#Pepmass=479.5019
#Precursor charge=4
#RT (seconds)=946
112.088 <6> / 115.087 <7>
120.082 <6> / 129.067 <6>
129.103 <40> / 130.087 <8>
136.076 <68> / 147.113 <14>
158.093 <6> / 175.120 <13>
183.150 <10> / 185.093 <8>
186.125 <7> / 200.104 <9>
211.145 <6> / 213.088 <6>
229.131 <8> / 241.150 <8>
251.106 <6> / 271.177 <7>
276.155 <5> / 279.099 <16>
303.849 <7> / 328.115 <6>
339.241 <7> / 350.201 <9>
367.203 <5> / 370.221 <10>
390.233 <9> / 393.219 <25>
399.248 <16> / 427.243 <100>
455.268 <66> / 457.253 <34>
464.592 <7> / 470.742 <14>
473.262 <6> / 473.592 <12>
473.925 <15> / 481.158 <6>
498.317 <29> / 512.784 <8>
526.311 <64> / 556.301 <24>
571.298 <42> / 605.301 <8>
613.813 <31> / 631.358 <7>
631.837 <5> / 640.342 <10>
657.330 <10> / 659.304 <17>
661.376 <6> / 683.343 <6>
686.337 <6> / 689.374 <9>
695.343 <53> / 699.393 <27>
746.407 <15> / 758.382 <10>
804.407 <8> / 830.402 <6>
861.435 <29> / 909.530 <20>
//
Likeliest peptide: RVNGVYDSDPLKNPNAR 99%
Mods: none
Molecular formula: C81H131N27O27
Calculated monoisotopic mass: 1913.9708 Da
Precursor mass error: +4.0 ppm
Explained intensity: 70%
Bond coverage: 12 of 16
Observed mass: 1913.978 Da
Stretches of unproven order: R1-V2, P10-L11, P14-A16
Fragment annotation: 112.088 is imm. R-NH3 | 136.076 is imm. Y | 158.093 is y1-NH3 | 175.120 is y1 | 183.150 is int PL-CO | 185.093 is int DP-CO | 211.145 is int PL | 213.088 is int DP | 229.131 is y4 2+ | 251.106 is int YD-CO | 279.099 is int YD | 303.849 is y8 3+ | 339.241 is int PLK | 350.201 is y6 2+ | 370.221 is b3 | 399.248 is a4 | 427.243 is b4 | 455.268 is y8 2+ | 457.253 is y4 | 481.158 is int YDSD | 498.317 is a5 | 512.784 is y9 2+ | 526.311 is b5 | 556.301 is y10 2+ | 571.298 is y5 | 605.301 is y11-NH3 2+ | 613.813 is y11 2+ | 661.376 is a6 | 686.337 is y12-H2O 2+ | 689.374 is b6 | 695.343 is y12 2+ | 699.393 is y6 | 804.407 is b7 | 830.402 is y15 2+ | 909.530 is y8

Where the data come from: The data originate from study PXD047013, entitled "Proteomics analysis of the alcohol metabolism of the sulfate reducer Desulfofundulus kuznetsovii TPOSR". The material is from Desulfofundulus sp. TPOSR. Conditions of this sample: strain: TPOSR (DSM 110707); genome: GCF_011393055.1; material: cells; treatment: lactate (20 mM) as electron donor; time: mid-exponential phase. Protein cleavage by trypsin. Peptides were fragmented with HCD and the spectra were recorded on Orbitrap Exploris 480.